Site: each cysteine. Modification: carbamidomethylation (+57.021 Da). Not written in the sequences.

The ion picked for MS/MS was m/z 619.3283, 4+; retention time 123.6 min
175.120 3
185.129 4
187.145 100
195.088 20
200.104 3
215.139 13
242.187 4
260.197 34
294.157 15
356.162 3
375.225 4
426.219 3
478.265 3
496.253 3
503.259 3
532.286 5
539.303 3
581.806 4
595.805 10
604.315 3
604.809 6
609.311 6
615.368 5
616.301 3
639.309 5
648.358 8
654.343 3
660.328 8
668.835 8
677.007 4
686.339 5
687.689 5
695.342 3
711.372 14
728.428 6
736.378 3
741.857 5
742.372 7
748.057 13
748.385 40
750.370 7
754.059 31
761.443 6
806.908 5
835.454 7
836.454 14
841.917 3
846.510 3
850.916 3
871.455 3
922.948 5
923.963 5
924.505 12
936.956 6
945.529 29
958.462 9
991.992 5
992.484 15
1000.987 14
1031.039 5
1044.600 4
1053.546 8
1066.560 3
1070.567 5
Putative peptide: TIQATLSRQGIDHEYLSSVDLK - 0.99
Calculated mass: 2473.2813 Da
Share of listed intensity explained: 48%
Neutral mass: 2473.284 Da
Residues whose order the peaks leave open: T1-I2, T5-L6, S7-D12, S17-V19, L21-K22
Annotated peaks: 187.145 = a2, 260.197 = y2, 754.059 = y20 3+, 992.484 = b18-NH3 2+, 711.372 = b13 2+, 215.139 = b2, 924.505 = y8, 595.805 = y10 2+, 1053.546 = y9, 648.358 = y6, 761.443 = y7, 923.963 = y16 2+, 687.689 = y18 3+, 991.992 = b18-H2O 2+, 1031.039 = y18 2+, 375.225 = y3, 242.187 = y2-H2O, 1066.560 = y19 2+, 200.104 = int(QA), 871.455 = y15-H2O 2+

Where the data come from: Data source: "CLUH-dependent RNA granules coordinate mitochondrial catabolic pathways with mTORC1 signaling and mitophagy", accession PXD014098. This one is from Mus musculus. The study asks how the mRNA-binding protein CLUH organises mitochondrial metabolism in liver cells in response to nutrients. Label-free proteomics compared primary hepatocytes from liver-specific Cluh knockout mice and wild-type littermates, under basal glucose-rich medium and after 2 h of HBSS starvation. Sample conditions: material: primary hepatocytes; genotype: liver-specific Cluh knockout. Digestion was done with trypsin. Fragmentation: HCD; instrument: Q Exactive.